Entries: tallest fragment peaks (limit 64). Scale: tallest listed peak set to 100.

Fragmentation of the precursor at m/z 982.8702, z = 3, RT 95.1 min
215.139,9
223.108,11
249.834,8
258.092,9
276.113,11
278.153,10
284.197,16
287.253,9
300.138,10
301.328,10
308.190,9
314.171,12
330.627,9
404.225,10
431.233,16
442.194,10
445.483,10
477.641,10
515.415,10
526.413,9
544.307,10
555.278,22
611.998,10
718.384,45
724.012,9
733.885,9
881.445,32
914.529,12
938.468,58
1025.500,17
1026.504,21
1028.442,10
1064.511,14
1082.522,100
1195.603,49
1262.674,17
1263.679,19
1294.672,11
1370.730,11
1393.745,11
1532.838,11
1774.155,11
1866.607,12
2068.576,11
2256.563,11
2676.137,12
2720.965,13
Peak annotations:
404.225,y4
718.384,y8
881.445,y9
938.468,y10
1025.500,y11
1082.522,y12
1195.603,y13
1294.672,y14
1393.745,y15
284.197,b3
1064.511,y12-H2O
1263.679,b25-NH3++
314.171,int(DVV)
442.194,int(PNTE)
555.278,int(PNTEI)
1026.504,y11 isotope
ID: LAVPNTEIKPLYDVVVIGSGYGGSIAASR
Posterior probability: 90%
PTMs: none
Molecular formula: C133H216N34O41
Error: +0.9 ppm
Matched intensity: 58%
Neutral mass: 2945.589 Da
Order not fixed by the main ion series: L1-V3, P4-V14, G22-I25, A26-R29

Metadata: The digesting enzyme was trypsin. Data were collected on Q Exactive.